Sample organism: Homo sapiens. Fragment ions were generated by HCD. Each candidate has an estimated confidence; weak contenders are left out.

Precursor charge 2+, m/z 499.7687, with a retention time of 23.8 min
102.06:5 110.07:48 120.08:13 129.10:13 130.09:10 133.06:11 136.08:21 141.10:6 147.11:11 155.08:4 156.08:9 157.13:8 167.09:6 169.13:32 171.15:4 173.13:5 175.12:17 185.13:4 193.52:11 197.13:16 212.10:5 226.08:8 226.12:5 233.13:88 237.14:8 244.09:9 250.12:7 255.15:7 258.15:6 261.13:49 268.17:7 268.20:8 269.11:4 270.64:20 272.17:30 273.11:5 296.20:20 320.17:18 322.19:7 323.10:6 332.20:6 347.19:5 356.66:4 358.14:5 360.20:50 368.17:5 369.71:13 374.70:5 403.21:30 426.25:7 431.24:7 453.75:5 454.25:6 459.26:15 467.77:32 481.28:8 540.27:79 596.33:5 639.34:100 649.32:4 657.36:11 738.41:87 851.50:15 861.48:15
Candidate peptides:
- M[+15.9949]LVVHMPR (near certain, 99%)
Modifications: oxidation on M1 | Calculated monoisotopic mass: 997.5201 Da | Error: +2.7 ppm | Backbone bonds with an ion: 7 of 7 | Protein's organism: Homo sapiens | Neutral mass: 997.523 Da | Order taken from the database: none
Fragment ions:
m/z 175.12: y1
m/z 272.17: y2
m/z 403.21: y3
m/z 540.27: y4
m/z 270.64: y4^2
m/z 639.34: y5
m/z 320.17: y5^2
m/z 738.41: y6
m/z 369.71: y6^2
m/z 851.50: y7
m/z 426.25: y7^2
m/z 261.13: b2
m/z 360.20: b3
m/z 596.33: b5
m/z 255.15: y2-17
m/z 197.13: b2-64
m/z 296.20: b3-64
m/z 233.13: a2
m/z 332.20: a3
m/z 467.77: precursor-64^2
m/z 237.14: int(VH)
m/z 269.11: int(HM)
m/z 368.17: int(VHM)
m/z 110.07: imm. H